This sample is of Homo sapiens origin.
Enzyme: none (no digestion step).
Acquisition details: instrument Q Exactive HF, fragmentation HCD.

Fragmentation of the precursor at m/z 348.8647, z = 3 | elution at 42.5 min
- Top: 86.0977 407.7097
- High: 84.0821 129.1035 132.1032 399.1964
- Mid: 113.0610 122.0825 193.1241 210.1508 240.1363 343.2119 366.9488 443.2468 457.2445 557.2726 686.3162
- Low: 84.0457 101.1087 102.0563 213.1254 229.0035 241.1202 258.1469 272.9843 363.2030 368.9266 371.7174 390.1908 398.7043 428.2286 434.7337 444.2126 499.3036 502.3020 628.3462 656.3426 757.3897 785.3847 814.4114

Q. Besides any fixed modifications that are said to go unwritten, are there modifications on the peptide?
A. No, none.

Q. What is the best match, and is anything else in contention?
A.
- KEEGVRDVL (confidence 0.99)

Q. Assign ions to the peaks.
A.
- immonium E-H2O, 84.0457
- immonium K-NH3, 84.0821
- immonium L/I, 86.0977
- a1+, 101.1087
- immonium E, 102.0563
- y1+, 132.1032
- b2-H2O+, 240.1363
- b2-NH3+, 241.1202
- b2+, 258.1469
- b7-H2O++, 398.7043
- b7-NH3++, 399.1964
- b7++, 407.7097
- internal-GVRD, 428.2286
- b4+, 444.2126
- b8++, 457.2445
- y4+, 502.3020
- b7+, 814.4114